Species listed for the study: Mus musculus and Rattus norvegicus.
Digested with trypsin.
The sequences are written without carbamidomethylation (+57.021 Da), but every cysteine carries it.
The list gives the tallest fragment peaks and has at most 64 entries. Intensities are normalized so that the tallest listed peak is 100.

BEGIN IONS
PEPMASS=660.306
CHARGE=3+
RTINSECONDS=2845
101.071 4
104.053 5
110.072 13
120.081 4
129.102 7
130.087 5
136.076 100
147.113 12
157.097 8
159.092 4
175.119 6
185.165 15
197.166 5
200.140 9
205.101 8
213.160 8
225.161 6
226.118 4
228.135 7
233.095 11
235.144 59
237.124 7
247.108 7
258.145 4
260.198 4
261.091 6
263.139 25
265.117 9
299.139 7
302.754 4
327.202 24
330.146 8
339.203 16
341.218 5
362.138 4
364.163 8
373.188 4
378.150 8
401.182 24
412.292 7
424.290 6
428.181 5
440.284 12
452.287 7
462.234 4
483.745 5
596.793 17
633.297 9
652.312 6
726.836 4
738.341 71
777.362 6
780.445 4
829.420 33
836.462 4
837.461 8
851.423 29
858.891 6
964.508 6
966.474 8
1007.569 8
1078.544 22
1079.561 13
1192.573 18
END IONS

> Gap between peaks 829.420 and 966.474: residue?
The gap equals 137.054 and corresponds to histidine (H), which has a residue mass of 137.059.

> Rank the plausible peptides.
VYYTMEPEHPVGNWQ[Deamidated]K
Est. probability: 95%
Alternative assignments: none found

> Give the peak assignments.
147.113 y1; 462.234 y3; 633.297 y5; 829.420 y7; 966.474 y8; 483.745 y8++; 1192.573 y10; 596.793 y10++; 726.836 y12++; 777.362 y13++; 858.891 y14++; 263.139 b2; 129.102 y1-H2O; 130.087 y1-NH3; 258.145 y2-H2O; 652.312 y11-H2O++; 235.144 a2; 157.097 int. VG; 205.101 int. TM-CO; 233.095 int. TM; 237.124 int. YT-CO; 247.108 int. YT-H2O; 261.091 int. ME; 265.117 int. YT; 362.138 int. TME; 364.163 int. PEH; 428.181 int. YYT; 104.053 immonium M; 110.072 immonium H; 136.076 immonium Y; 159.092 immonium W

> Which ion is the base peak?
mz=136.076; ion=immonium Y; description=the immonium ion of tyrosine